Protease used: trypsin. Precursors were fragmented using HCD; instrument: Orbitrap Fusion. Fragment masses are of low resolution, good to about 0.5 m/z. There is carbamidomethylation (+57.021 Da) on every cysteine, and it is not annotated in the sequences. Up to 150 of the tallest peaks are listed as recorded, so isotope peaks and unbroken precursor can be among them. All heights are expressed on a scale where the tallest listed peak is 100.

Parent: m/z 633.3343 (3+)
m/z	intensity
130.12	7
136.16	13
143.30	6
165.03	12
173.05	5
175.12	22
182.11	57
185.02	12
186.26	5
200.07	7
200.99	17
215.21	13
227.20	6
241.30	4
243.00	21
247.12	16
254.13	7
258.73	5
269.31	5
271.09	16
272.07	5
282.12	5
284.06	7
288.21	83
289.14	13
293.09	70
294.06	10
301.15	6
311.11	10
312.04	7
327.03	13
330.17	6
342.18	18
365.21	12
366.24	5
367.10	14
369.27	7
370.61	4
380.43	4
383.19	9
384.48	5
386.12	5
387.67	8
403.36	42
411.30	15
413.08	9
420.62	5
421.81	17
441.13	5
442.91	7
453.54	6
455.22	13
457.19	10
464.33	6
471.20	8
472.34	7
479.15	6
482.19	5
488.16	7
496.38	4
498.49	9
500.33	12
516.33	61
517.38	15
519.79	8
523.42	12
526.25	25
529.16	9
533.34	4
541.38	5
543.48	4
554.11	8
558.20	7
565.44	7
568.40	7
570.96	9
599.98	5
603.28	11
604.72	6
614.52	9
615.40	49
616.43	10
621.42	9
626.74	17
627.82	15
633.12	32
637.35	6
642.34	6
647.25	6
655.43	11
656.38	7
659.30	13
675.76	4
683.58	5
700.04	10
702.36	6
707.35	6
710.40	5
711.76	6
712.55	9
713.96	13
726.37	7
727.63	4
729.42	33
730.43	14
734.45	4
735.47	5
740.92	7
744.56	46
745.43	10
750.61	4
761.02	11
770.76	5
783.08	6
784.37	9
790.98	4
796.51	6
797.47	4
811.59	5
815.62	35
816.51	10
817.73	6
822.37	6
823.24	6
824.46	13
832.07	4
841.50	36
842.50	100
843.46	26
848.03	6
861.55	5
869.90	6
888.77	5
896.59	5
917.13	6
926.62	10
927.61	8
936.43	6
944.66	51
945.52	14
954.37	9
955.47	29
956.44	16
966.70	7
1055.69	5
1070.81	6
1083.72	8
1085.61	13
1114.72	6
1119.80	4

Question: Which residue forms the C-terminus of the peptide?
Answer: Arginine, symbol R.

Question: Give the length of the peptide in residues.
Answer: Number of residues: 18.

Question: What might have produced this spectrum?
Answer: AAQALAEEGIEAEVIDLR
Chance of being right: 99%

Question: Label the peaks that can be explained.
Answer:
175.12	y1
271.09	b3
288.21	y2
342.18	b4
403.36	y3
455.22	b5
516.33	y4
517.38	y4 iso1
526.25	b6
615.40	y5
616.43	y5 iso1
655.43	b7
744.56	y6
745.43	y6 iso1
784.37	b8
815.62	y7
816.51	y7 iso1
841.50	b9
944.66	y8
945.52	y8 iso1
954.37	b10
1083.72	b11
1114.72	y10